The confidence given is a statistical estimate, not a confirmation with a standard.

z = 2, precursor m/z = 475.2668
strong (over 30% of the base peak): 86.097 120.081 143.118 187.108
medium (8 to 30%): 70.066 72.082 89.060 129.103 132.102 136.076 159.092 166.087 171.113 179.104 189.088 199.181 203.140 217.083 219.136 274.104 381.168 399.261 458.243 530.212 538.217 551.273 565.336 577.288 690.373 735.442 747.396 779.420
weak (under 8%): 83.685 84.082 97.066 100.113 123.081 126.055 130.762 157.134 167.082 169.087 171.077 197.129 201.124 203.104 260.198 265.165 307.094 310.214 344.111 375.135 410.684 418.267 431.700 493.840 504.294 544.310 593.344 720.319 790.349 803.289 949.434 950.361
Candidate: GLWGHPVLA [near certain, 98%]
Calculated monoisotopic mass: 948.5181 Da
Mass error: +1.0 ppm
Explained intensity: 43%
Cleavages seen: 4 of 8
Protein: DENN domain-containing protein 4C (DENND4C, Q5VZ89)
Residues: 831-839
Protein's organism: Homo sapiens
Neutral mass: 948.519 Da
What each peak is:
mz,ion
203.14,y2 +LA
399.26,y4 +PV
593.34,y6 +GH
779.42,y7 +W
171.11,b2 +GL
551.27,b5 +WGH
747.40,b7 +PV
143.12,a2
310.21,internal PVL
381.17,internal WGH
70.07,imm. P
72.08,imm. V
86.10,imm. L/I
159.09,imm. W
Further peaks fit a co-eluting peptide: SEGLFSAKL (2+, m/z 476.26): y1 132.10, b2 217.08, y2 260.20, b3 274.10, y4 418.27, y5 565.34, y7 735.44

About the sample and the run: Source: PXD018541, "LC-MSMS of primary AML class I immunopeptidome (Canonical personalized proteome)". Taxon: Homo sapiens. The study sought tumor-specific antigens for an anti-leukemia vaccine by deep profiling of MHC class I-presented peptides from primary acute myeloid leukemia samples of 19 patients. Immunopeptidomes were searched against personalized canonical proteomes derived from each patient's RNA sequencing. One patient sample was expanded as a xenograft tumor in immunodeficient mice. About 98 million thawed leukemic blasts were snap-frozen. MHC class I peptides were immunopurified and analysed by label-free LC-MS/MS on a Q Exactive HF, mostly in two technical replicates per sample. No digest: the peptides were measured without adding a protease. MS/MS acquired on Q Exactive HF.